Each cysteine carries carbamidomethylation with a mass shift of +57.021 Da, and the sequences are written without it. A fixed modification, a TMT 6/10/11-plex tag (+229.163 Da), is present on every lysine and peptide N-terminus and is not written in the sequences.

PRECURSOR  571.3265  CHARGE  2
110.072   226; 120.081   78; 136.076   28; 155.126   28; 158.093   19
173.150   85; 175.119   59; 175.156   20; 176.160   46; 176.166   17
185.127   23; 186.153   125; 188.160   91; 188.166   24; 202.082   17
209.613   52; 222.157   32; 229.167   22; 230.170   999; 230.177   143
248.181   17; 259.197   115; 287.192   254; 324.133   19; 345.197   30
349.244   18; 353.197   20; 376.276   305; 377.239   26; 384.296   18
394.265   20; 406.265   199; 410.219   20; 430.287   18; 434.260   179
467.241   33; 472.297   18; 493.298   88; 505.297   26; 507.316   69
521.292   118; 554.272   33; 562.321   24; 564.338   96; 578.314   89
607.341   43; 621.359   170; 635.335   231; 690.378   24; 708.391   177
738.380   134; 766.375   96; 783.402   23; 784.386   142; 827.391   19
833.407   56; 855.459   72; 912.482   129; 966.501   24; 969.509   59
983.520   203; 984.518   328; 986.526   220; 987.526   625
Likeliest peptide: GFSGGMK
Posterior probability: 0.99
Mods: only the fixed ones
Elemental formula: C45[13C]8H86N10[15N]2O13S
Intensity explained: 53%
Bonds covered: 6 of 6
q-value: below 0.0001
Order taken from the database: none
Ions assigned: 376.28 is y1+, 507.32 is y2+, 564.34 is y3+, 621.36 is y4+, 708.39 is y5+, 855.46 is y6+, 287.19 is b1+, 434.26 is b2+, 521.29 is b3+, 578.31 is b4+, 635.34 is b5+, 766.38 is b6+, 690.38 is y5-H2O+, 259.20 is a1+, 406.27 is a2+, 493.30 is a3+, 607.34 is a5+, 738.38 is a6+, 562.32 is precursor-H2O++, 202.08 is SGG internal, 120.08 is Imm-F, 230.17 is whole tag

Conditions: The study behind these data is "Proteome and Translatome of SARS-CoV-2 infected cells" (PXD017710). Taxonomy: Homo sapiens. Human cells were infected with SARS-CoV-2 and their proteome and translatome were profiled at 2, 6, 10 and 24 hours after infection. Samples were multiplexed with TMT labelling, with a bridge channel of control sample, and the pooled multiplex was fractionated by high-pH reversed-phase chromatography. Experimental condition: run type: fraction series; material: cells; fraction: 7. Protease for the digest: trypsin. Spectra were acquired by HCD fragmentation; the instrument was Q Exactive HF.